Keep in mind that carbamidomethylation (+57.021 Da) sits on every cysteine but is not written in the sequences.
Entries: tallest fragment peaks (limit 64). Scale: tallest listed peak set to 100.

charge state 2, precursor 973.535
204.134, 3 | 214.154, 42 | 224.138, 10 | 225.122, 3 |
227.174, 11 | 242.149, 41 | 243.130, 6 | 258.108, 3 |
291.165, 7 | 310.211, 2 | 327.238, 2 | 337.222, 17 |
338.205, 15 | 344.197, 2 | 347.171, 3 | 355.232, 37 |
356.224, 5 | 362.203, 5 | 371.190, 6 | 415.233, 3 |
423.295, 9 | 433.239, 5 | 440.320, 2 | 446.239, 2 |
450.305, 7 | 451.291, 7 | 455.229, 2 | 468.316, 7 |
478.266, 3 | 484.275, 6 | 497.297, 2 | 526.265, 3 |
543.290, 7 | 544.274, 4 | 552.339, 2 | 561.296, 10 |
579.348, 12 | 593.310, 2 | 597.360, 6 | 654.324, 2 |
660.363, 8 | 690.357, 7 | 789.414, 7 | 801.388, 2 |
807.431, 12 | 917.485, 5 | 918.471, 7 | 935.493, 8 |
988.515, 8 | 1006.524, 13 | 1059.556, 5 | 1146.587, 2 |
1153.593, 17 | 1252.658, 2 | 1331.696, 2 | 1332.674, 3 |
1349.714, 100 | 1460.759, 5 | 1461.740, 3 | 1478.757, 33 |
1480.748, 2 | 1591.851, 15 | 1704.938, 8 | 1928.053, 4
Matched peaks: y2 204.134, a2 214.154, b2-18 224.138, b2-17 225.122, internal IL 227.174, b2 242.149, y3 291.165, a3 327.238, b3-18 337.222, b3-17 338.205, internal PVF 344.197, internal FAQ 347.171, b3 355.232, y4 362.203, y5-18 415.233, y5 433.239, a4 440.320, internal VFAQ 446.239, b4-18 450.305, b4-17 451.291, b4 468.316, y6-18 543.290, y6-17 544.274, y6 561.296, b5-18 579.348, b5 597.360, y7 660.363, internal PVFAQF 690.357, y8-18 789.414, y8 807.431, y9-18 917.485, y9-17 918.471, y9 935.493, y10-18 988.515, y10 1006.524, y11 1153.593, y12 1252.658, y13-18 1331.696, y13-17 1332.674, y13 1349.714, y14-18 1460.759, y14-17 1461.740, y14 1478.757, y15 1591.851, y16 1704.938
Proposed peptide: QILIEPVFAQFVQAASGK
Confidence: 90%
Lower-ranked matches: n/a
Modified residues: none | Theoretical neutral mass: 1945.0673 Da | Intensity explained: 89% | From protein: Photosystem I P700 chlorophyll a apoprotein A2 (psaB, P17155) | Protein positions: 452-469 | Precursor neutral mass: 1945.055 Da

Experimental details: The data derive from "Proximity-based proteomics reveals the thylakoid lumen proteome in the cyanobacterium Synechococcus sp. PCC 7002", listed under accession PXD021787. The study's record names Synechococcus sp. and Picosynechococcus sp. PCC 7002. Experimental condition: strain: PCC 7002; material: cells; medium: A+ medium, 37 °C, continuous light; treatment: biotin-phenol 2.5 mM 30 min then H2O2 10 mM 1 min (APEX2 labelling); extract: streptavidin enrichment of biotinylated proteins, on-bead trypsin digest. The peptides come from proteins digested with trypsin. Data acquired on Q Exactive HF-X. Multiply charged fragments may be listed at their singly charged m/z, since the data were charge-deconvoluted.